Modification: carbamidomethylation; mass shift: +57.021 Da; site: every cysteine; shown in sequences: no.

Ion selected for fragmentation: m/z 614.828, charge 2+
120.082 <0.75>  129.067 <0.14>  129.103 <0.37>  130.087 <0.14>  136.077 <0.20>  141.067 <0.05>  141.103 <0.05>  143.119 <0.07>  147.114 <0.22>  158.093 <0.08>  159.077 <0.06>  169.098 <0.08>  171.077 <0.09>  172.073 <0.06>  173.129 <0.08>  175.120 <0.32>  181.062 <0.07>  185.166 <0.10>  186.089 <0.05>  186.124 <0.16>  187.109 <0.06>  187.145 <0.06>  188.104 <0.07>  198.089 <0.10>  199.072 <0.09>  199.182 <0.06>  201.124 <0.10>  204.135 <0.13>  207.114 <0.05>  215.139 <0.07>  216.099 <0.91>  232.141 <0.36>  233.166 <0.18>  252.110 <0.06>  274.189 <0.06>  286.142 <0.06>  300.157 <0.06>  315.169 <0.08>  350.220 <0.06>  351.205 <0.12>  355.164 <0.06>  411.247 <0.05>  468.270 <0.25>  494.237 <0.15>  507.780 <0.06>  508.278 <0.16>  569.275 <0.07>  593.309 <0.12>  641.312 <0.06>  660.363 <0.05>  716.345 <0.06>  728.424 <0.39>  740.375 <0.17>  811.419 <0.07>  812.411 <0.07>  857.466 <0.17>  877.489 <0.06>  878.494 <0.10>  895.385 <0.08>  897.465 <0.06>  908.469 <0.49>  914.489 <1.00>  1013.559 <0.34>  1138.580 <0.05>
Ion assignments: 175.120 [y1 +R]; 274.189 [y2 +V]; 411.247 [y3 +H]; 468.270 [y4 +G]; 728.424 [y6 +LF]; 857.466 [y7 +E]; 914.489 [y8 +G]; 1013.559 [y9 +V]; 216.099 [b2 +TN]; 315.169 [b3 +V]; 158.093 [y1-NH3]; 897.465 [y8-NH3]; 198.089 [b2-H2O]; 199.072 [b2-NH3]; 355.164 [b4-NH3]; 188.104 [a2]; 286.142 [internal-VGE]; 300.157 [internal-GEL]; 120.082 [imm F]
Proposed peptide: TNVGELFGHVR
Chance of being right: 0.99
Not ruled out: none in contention
Modifications: none
Formula: C54H85N17O16
Explained intensity: 49%
Bond coverage: 8 of 10
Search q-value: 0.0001
Stretches of unproven order: T1-N2, L6-F7

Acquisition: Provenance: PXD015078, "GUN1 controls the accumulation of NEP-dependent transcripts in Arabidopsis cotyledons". Species: Arabidopsis thaliana. The proteins were cleaved with trypsin. MS instrument: Q Exactive.